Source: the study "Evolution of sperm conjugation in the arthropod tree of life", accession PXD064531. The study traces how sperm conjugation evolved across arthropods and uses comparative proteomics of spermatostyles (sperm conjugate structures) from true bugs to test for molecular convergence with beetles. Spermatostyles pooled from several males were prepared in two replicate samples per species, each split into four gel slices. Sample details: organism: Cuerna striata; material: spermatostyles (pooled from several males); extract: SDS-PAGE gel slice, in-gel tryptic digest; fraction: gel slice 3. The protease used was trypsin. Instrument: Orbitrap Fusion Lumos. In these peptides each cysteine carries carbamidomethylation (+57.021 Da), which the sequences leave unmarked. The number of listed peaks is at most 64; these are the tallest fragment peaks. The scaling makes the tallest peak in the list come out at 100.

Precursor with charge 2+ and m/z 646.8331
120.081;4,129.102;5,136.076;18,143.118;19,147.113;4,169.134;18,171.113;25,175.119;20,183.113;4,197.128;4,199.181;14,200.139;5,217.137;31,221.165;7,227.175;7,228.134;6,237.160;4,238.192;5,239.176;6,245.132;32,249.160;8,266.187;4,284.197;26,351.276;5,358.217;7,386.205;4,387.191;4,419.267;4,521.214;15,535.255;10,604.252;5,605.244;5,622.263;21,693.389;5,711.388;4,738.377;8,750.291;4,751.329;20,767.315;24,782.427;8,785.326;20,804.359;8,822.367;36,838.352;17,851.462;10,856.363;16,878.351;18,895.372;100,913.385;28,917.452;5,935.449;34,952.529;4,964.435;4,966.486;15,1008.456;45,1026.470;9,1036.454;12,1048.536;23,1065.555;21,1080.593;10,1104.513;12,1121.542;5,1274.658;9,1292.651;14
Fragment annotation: 147.113 -> y1+ +K; 535.255 -> y4+ +MQE; 751.329 -> y6+ +SE; 822.367 -> y7+ +A; 935.449 -> y8+ +L; 1048.536 -> y9+ +I; 245.132 -> b2+ +LM; 358.217 -> b3+ +I; 129.102 -> y1-H2O+; 386.205 -> y3-H2O+; 387.191 -> y3-NH3+; 804.359 -> y7-H2O+; 217.137 -> a2+
Call: LMILASEMQEK
Certainty: confident
Monoisotopic mass: 1291.6516 Da
Precursor error: +0.0 ppm
Share of listed intensity explained: 24%
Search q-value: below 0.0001
Protein match: T-complex protein 1 subunit theta (g.20738, A0A1B6FCW8)
Observed mass: 1291.652 Da
Residues the ladder does not order: L1-M2, S6-E7, M8-E10